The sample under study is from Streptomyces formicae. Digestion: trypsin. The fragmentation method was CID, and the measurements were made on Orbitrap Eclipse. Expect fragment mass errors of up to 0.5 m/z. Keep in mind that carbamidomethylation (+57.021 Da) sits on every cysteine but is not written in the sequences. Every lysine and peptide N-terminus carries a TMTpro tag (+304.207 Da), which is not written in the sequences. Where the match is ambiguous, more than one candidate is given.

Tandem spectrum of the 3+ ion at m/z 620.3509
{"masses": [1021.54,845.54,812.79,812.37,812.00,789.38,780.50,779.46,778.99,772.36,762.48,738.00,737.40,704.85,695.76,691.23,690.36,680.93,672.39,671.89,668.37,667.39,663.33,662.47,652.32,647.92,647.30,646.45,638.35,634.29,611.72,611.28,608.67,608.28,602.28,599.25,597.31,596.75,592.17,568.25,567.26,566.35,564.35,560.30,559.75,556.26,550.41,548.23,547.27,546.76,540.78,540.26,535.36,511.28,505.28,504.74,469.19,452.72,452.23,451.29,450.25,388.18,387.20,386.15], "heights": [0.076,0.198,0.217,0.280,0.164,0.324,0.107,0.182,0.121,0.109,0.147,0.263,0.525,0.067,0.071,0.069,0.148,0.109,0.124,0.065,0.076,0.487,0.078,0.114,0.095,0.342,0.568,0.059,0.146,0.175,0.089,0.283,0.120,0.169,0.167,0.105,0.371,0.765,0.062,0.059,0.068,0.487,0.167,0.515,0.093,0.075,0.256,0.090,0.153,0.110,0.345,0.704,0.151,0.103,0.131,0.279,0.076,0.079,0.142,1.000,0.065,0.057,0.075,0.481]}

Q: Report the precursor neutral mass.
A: 1858.031 Da, from (m/z − 1.00728) × 3.

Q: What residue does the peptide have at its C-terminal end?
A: Lysine, symbol K.

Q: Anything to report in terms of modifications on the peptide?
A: No modifications to list.

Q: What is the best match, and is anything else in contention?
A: FDAGIEAALTDK
Certainty: 99%
Runners-up: none

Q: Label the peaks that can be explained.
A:
y1: 451.29
y2: 566.35
y3: 667.39
y9++: 611.28
b3: 638.35
b6++: 469.19
b7++: 504.74
b8++: 540.26
b9++: 596.75
y4-H2O: 762.48
b10++ or y10++: 647.30
y3 13C: 668.37

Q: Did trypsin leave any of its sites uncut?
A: No.

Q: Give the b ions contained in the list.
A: b3, b6, b7, b8 and b9.